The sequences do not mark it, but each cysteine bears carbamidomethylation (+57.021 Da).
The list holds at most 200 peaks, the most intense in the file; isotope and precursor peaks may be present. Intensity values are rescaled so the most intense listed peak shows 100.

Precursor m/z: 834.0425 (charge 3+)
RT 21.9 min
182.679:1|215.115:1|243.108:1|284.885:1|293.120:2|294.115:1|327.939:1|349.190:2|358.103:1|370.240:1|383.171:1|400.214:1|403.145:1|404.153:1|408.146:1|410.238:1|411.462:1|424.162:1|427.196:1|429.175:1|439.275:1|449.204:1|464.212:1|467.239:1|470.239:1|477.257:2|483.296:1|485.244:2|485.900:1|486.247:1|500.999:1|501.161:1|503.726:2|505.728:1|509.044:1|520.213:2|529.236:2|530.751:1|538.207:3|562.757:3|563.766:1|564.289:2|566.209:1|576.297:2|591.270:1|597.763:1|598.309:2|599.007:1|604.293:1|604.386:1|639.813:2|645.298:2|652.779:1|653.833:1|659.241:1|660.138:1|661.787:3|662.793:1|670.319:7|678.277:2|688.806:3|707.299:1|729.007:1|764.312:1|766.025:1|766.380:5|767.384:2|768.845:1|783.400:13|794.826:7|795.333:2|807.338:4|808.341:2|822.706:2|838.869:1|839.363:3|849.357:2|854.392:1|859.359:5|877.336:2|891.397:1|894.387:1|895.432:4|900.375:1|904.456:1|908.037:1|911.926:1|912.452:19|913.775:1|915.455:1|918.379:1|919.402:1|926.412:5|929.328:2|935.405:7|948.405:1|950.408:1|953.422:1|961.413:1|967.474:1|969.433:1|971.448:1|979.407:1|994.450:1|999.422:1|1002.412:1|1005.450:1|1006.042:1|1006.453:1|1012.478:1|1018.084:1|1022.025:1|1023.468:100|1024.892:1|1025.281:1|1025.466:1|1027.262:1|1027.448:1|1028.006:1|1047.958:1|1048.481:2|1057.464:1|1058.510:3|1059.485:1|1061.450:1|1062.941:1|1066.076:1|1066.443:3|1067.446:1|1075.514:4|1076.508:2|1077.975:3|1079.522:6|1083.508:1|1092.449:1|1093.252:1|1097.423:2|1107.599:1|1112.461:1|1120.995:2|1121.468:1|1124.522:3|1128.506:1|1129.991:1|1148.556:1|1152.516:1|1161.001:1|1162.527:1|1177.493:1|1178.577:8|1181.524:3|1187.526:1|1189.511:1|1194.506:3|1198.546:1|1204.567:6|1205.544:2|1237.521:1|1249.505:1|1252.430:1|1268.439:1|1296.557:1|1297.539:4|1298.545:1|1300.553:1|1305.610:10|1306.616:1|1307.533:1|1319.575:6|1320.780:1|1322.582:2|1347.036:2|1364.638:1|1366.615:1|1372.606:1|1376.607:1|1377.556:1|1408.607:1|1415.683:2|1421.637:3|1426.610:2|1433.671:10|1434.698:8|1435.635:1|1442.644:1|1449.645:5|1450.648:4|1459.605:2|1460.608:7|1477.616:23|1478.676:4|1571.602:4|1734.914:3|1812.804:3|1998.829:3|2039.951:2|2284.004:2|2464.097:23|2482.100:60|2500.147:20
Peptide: QLQDGQIEYEDGTPCTTSQMAK
Match confidence: 99%
Monoisotopic mass: 2499.0894 Da | Share of listed intensity explained: 43% | Cleavages seen: 15 of 21 | Residues the ladder does not order: Q1-L2, Q3-D4, G5-Q6, M20-K22
Peak annotations: 349.190 y_3, 403.145 internal EDGT, 429.175 internal QDGQ, 477.257 y_4, 485.244 b_4, 486.247 b_4 13C, 503.726 y_9-NH3 2+, 562.757 y_10 2+, 564.289 y_5, 591.270 y_11 2+, 670.319 b_6, 766.380 y_7, 767.384 y_7 13C, 783.400 b_7, 794.826 y_14 2+, 795.333 y_14 2+ 13C, 859.359 y_15 2+, 895.432 b_8-NH3, 912.452 b_8, 926.412 y_8, 999.422 y_18-H2O 2+, 1005.450 y_9-H2O, 1006.453 y_9-H2O 13C, 1023.468 y_9, 1057.464 y_19-NH3 2+, 1075.514 b_9, 1076.508 b_9 13C, 1120.995 y_20-H2O 2+, 1121.468 y_20-NH3 2+, 1124.522 y_10, 1129.991 y_20 2+, 1181.524 y_11, 1187.526 b_10-NH3, 1204.567 b_10, 1296.557 y_12, 1319.575 b_11, 1376.607 b_12, 1459.605 b_13-H2O, 1460.608 b_13-NH3, 1477.616 b_13, 1812.804 y_16-H2O, 1998.829 y_18-NH3

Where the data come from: The sample is from Phytophthora nicotianae. Conditions of this sample: material: zoospore flagella membrane fraction; time: zoospore stage; medium: V8 liquid medium, then 2% water agar for 7 days, zoospores released in water; extract: membrane-enriched (Mem-PER), SDS-PAGE gel band in-gel tryptic digest. The proteins underwent trypsin digestion. Measured on timsTOF Pro.